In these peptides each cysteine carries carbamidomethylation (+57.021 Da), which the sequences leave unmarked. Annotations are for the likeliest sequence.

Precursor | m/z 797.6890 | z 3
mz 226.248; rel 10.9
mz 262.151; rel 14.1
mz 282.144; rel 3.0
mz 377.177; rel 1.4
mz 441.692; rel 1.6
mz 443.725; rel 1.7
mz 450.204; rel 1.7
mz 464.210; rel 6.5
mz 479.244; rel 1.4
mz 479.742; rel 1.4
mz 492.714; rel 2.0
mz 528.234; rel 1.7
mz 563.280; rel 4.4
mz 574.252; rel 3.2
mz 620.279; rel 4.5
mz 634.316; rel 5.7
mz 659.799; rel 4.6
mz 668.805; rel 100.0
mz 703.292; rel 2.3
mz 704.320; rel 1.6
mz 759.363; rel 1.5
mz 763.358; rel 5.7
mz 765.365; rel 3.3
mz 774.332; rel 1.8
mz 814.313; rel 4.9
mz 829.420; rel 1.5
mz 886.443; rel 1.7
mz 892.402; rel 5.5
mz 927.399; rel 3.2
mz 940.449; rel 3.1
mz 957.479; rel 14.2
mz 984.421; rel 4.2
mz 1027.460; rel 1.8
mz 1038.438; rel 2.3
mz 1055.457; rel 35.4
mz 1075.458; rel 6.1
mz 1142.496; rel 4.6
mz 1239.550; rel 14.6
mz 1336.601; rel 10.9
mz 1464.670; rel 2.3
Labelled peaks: 262.15 -> y2, 377.18 -> y3, 464.21 -> y4, 563.28 -> y5, 282.14 -> y5²⁺, 634.32 -> y6, 763.36 -> y7, 892.40 -> y8, 1142.50 -> y10, 1239.55 -> y11, 620.28 -> y11²⁺, 704.32 -> y13²⁺, 1464.67 -> y14, 814.31 -> b6, 927.40 -> b7, 984.42 -> b8, 492.71 -> b8²⁺, 1055.46 -> b9, 528.23 -> b9²⁺, 1336.60 -> b12, 668.81 -> b12²⁺, 829.42 -> b7-H3PO4, 886.44 -> b8-H3PO4, 443.73 -> b8-H3PO4²⁺, 957.48 -> b9-H3PO4, 1038.44 -> b9-NH3, 479.24 -> b9-H3PO4²⁺, 659.80 -> b12-H2O²⁺, 1027.46 -> a9, 574.25 -> internal PPSYE, 703.29 -> internal PPSYEE, 479.74 -> b9-H3PO4²⁺ isotope
Match: KFS[Phospho]EQNIGAPPSYEEAVSDSR
Reliability: almost certain, 99%
Modified residues: phosphorylation on S3; Precursor mass error: +1.0 ppm; Intensity explained: 90%; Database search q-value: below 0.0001; Order not shown by the fragments: K1-N6, S20-R21

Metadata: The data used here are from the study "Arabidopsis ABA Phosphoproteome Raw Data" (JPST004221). The sample was prepared from Arabidopsis thaliana. Phosphopeptides enriched by HAMMOC (hydroxy acid-modified metal oxide chromatography); label-free quantification by data-dependent acquisition on a Q Exactive. Experimental condition: strain: Col-0; genotype: wild type; material: shoot; treatment: abscisic acid (ABA); dose: 50 µM; time: 90 min; extract: phosphopeptide enrichment (HAMMOC). Digestion protease: trypsin. Instrument and fragmentation method: Q Exactive, HCD.